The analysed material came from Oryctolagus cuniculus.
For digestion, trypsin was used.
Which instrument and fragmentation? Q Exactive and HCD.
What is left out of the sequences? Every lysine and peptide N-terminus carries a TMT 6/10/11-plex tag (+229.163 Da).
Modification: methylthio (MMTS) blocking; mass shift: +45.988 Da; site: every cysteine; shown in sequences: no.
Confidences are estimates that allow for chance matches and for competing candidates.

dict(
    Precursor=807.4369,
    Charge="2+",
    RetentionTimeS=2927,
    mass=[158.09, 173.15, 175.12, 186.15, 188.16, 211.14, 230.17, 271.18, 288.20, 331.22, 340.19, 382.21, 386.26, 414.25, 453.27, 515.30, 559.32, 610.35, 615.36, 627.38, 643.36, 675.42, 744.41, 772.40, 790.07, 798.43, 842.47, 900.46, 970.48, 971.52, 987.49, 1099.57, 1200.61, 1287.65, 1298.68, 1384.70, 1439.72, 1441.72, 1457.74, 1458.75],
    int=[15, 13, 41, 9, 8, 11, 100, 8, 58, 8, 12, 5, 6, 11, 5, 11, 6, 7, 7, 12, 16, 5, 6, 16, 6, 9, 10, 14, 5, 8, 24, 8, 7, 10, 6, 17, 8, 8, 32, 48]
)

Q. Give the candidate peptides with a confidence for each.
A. PSTQEQSPLELR
ID confidence: 99%

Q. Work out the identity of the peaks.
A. {"y1-NH3": 158.09, "y1": 175.12, "internal-PL": 211.14, "whole tag": 230.17, "y2-NH3": 271.18, "y2": 288.20, "internal-PLE": 340.19, "a2": 386.26, "b2": 414.25, "internal-PLEL": 453.27, "b3": 515.30, "y5-NH3": 610.35, "a4": 615.36, "y5": 627.38, "b4": 643.36, "a5": 744.41, "b5": 772.40, "precursor-H2O++": 798.43, "y7": 842.47, "b6": 900.46, "y8": 971.52, "b7": 987.49, "y9": 1099.57, "y10": 1200.61, "y11": 1287.65}

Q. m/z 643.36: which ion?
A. m/z 643.36, ion b4, the first 4 residues (PSTQ), charge 1+.

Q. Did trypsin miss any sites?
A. It has none.

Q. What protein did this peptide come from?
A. Xin actin binding repeat containing 1 (XIRP1, G1U037), residues 206 to 217.

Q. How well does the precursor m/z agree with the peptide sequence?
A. Error -1.9 ppm vs. calculated m/z 807.4384.